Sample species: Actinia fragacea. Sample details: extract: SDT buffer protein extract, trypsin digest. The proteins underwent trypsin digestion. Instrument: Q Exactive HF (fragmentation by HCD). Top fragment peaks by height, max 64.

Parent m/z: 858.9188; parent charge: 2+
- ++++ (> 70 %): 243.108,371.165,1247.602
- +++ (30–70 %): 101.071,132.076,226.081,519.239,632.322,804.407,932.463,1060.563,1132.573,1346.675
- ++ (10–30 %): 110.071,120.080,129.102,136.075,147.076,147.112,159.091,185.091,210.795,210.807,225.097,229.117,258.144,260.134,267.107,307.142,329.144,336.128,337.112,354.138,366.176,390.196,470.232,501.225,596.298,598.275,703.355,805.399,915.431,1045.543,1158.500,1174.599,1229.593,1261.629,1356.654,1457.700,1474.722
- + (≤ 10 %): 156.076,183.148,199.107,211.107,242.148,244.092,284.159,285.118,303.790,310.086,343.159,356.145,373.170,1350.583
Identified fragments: y1 +K 147.112 | y3 +NE 390.196 | y4 +E 519.239 | y5 +I 632.322 | y6 +A 703.355 | y7 +T 804.407 | y8 +Q 932.463 | y9 +L 1045.543 | y10 +S 1132.573 | y11 +D 1247.602 | y12 +V 1346.675 | y13 +Q 1474.722 | b2 +NQ 243.108 | b3 +Q 371.165 | b4 +V 470.232 | y1-H2O 129.102 | y2-H2O 258.144 | y3-NH3 373.170 | y4-H2O 501.225 | y8-NH3 915.431 | y11-H2O 1229.593 | y13-NH3 1457.700 | b2-H2O 225.097 | b2-NH3 226.081 | b3-NH3 354.138 | internal LQ 242.148 | internal EN 244.092 | internal QVD 343.159 | imm(Q) 101.071
Peptide: NQQVDSLQTAIENEK (high)
PTMs: none
Theoretical neutral mass: 1715.8326 Da
Precursor error: -5.6 ppm
Bond coverage: 12 of 14
Order not shown by the fragments: N1-Q2, N13-E14